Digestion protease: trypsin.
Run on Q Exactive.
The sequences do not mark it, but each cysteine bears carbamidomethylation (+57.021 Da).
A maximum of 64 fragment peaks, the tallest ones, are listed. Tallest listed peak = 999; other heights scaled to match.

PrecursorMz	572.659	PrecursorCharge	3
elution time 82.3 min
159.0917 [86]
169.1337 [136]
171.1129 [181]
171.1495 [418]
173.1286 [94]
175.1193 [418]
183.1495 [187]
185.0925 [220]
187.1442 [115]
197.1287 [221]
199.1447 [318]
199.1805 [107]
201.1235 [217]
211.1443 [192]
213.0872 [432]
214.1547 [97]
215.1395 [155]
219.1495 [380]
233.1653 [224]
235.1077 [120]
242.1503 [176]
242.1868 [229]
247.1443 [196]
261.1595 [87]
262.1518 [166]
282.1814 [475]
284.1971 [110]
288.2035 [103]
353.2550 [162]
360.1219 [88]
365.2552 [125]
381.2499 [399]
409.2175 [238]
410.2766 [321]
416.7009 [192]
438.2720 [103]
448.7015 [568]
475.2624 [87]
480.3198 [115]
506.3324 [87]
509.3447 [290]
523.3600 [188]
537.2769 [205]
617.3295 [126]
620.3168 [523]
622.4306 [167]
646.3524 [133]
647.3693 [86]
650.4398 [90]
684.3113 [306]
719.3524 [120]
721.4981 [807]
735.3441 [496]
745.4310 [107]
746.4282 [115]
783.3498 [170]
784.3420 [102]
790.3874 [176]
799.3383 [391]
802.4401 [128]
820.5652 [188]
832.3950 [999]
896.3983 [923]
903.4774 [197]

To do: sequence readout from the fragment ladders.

The neutral mass is 1714.955 Da for the 3+ precursor at m/z 572.659.

y ions in order from the C-terminus, measured from water plus a proton (19.018):
y1 175.1193: +156.1015 = R
y2 262.1518: +87.0325 = S
y3 409.2175: +147.0657 = F
y4 537.2769: +128.0594 = Q
y5 684.3113: +147.0344 = M(+15.99)
y6 799.3383: +115.0270 = D
y7 896.3983: +97.0600 = P
Between the last y ion and the whole peptide (MH+): 819.56 = residues left unassigned

b series, read from the N-terminus, starting from a proton (1.007):
b2 199.1447: +198.1374 = tentatively V + V
b? 721.4981: +522.3534 = residues left unassigned
b? 820.5652: +99.0671 = V

Reading, N- to C-terminus: {198.1374}{522.3534}VPDM[Oxidation]QFSR (unresolved stretches are given as masses).

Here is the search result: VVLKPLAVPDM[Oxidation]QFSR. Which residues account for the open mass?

VV accounts for the 198.1374 gap (calc. 198.137).
LKPLA accounts for the 522.3534 gap (calc. 522.353).
Its calculated mass is 1714.944 Da, and the precursor gives 1714.955.

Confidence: 0.99
Fragment annotation:
171.1495 → a2
175.1193 → y1
199.1447 → b2
262.1518 → y2
282.1814 → internal PLA
284.1971 → internal LAV
360.1219 → internal PDM[Oxidation]
381.2499 → internal PLAV
409.2175 → y3
410.2766 → internal KPLA
416.7009 → y7-CH4SO^2
448.7015 → y7^2
537.2769 → y4
620.3168 → y5-CH4SO
684.3113 → y5
721.4981 → b7
735.3441 → y6-CH4SO
799.3383 → y6
820.5652 → b8
832.3950 → y7-CH4SO
896.3983 → y7